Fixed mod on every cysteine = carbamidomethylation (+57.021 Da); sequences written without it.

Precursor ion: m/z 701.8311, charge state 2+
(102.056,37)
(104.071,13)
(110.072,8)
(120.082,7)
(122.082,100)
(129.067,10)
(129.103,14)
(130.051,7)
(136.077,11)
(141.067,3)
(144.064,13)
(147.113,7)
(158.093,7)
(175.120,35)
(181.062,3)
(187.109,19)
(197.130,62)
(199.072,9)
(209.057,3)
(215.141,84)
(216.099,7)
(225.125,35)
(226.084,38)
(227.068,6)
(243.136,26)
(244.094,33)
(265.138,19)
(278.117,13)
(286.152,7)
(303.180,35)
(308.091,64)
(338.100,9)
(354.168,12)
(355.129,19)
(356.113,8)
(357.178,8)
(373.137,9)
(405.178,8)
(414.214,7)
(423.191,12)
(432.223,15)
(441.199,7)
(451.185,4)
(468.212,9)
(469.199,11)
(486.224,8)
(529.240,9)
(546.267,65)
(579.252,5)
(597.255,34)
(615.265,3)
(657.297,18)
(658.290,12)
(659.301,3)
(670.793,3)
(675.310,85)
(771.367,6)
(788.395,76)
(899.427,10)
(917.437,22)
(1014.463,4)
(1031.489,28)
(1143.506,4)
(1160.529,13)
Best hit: ELENELENEQR
Probability: 99%
Alternatives: none close
Mods: none; Calculated monoisotopic mass: 1401.6372 Da; Bond coverage: 9 of 10; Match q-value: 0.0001; Precursor neutral mass: 1401.648 Da
Annotation: 102.056: a1; 158.093: y1-NH3; 175.120: y1; 215.141: a2; 216.099: internal EN-CO; 225.125: b2-H2O; 226.084: internal EN-H2O; 243.136: b2; 244.094: internal EN; 286.152: y2-NH3; 303.180: y2; 354.168: b3-H2O; 355.129: internal ENE-H2O; 357.178: internal LEN; 373.137: internal ENE; 414.214: y3-H2O; 432.223: y3; 468.212: b4-H2O; 469.199: b4-NH3; 486.224: b4; 529.240: y4-NH3; 546.267: y4; 597.255: b5-H2O; 615.265: b5; 657.297: y5-H2O; 658.290: y5-NH3; 675.310: y5; 771.367: y6-NH3; 788.395: y6; 899.427: y7-H2O; 917.437: y7; 1014.463: y8-NH3; 1031.489: y8; 1143.506: y9-NH3; 1160.529: y9

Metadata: Organisms in this study: Ixodes scapularis and Oryctolagus cuniculus. The sample: extract: urea protein extract, trypsin digest. Protein digestion was performed with trypsin. Acquisition instrument: Q Exactive HF.